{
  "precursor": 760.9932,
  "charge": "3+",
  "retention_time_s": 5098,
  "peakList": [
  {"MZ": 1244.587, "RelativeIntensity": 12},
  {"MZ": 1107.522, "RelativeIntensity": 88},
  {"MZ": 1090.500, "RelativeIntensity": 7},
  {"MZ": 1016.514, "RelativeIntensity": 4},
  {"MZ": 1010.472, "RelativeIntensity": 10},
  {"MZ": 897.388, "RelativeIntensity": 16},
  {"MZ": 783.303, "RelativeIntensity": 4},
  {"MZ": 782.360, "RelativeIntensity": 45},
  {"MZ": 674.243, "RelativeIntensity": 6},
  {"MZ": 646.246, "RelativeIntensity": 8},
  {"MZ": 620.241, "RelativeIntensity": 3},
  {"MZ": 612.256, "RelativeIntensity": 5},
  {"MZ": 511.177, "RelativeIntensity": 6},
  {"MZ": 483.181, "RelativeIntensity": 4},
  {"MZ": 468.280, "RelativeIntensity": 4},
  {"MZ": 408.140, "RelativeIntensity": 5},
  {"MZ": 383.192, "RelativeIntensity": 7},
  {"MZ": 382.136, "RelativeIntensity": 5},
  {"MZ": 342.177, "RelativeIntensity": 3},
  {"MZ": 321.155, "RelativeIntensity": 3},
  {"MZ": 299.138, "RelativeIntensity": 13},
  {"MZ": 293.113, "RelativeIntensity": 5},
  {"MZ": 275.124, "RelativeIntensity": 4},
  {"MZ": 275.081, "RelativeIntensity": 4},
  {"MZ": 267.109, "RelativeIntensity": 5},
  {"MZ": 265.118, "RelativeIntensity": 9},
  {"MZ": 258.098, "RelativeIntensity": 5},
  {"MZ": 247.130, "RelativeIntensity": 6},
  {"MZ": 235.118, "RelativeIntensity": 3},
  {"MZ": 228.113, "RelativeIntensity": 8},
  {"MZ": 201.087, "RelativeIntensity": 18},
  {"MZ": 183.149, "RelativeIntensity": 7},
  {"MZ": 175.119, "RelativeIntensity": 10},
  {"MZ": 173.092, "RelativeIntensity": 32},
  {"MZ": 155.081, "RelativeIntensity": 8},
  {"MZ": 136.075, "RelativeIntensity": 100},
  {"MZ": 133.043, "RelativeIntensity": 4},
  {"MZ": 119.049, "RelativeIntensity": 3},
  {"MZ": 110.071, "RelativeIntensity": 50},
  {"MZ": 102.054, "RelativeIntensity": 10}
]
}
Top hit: AEYYEDEHHPIDGIC[+57.0215]NYR 0.90
Modified residues: carbamidomethylation on C15
Calculated mass: 2279.9542 Da
Mass error: +1.6 ppm
Share of listed intensity explained: 85%
Bonds covered: 8 of 17
Protein match: Uncharacterized protein (MGAL_10B046651, A0A8B6GUH6)
Protein positions: 115-132
Observed mass: 2279.958 Da
Peaks accounted for: 136.08 immonium Y, 1107.52 y(9), 110.07 immonium H, 782.36 y(6), 173.09 a(2), 201.09 b(2), 897.39 y(7), 1244.59 y(10), 175.12 y(1), 1010.47 y(8), 102.05 immonium E, 265.12 int EY-CO, 1090.50 y(9)-NH3, 383.19 int PIDG, 511.18 int EDEH, 247.13 int HH-CO, 267.11 int EH, 408.14 int YED, 612.26 y(4), 382.14 int DEH, 293.11 int EY, 275.08 int C[+57.0215]N, 275.12 int HH, 133.04 immonium C(cam), 235.12 int HP, 321.16 y(2)-NH3

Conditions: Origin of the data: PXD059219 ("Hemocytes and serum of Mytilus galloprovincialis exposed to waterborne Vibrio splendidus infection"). The analysed material came from Mytilus galloprovincialis. Sample details: run type: fraction series; material: hemocytes; tmt mix: 5 control and 5 Vibrio splendidus infected pools; fraction: high pH fraction 1. The proteins were cleaved with trypsin. For these measurements the instrument was LTQ Orbitrap Elite.